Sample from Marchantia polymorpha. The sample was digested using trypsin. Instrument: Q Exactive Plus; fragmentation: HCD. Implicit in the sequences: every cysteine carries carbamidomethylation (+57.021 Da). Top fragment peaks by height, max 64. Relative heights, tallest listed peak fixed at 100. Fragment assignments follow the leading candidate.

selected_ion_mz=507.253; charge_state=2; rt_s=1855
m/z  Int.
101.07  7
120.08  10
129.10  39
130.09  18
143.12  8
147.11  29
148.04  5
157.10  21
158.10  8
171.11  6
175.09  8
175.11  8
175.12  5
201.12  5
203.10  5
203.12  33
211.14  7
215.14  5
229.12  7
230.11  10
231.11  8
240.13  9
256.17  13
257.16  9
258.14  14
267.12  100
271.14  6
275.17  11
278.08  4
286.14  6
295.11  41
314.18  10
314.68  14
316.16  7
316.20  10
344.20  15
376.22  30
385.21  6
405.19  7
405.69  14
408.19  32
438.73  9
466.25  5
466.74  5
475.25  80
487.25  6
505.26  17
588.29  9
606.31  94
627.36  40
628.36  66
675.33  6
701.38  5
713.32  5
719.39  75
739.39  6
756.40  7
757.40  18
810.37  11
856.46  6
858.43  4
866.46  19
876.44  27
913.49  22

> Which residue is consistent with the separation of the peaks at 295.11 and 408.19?
A residue mass of 113.08, that of leucine or isoleucine (L/I), matches the observed gap of 113.08.

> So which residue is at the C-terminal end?
It is lysine (K).

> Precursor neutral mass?
1012.491 Da, i.e. (m/z − 1.00728) × 2.

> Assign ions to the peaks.
* 267.12 = a2
* 606.31 = y5
* 475.25 = precursor-CH4SO^2+
* 719.39 = y6
* 295.11 = b2
* 129.10 = y1-H2O
* 408.19 = b3
* 376.22 = y3
* 147.11 = y1
* 866.46 = y7
* 130.09 = y1-NH3
* 505.26 = y4
* 344.20 = b3-CH4SO
* 258.14 = y2-NH3
* 275.17 = y2
* 230.11 = TQ internal
* 120.08 = immonium F
* 257.16 = y2-H2O
* 588.29 = y5-H2O
* 231.11 = b2-CH4SO
* 101.07 = immonium Q
* 487.25 = y4-H2O
* 675.33 = b6-CH4SO
* 701.38 = y6-H2O
* 215.14 = IT internal

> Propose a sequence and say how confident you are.
#1 M[Oxidation]FITETQK (confident, 99%)

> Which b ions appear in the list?
b2 and b3.

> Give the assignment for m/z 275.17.
The m/z 275.17 peak is y2, meaning the last 2 residues (QK), charge 1+.

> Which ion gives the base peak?
At m/z 267.12: a2, corresponding to the first 2 residues (MF), charge 1+, minus CO.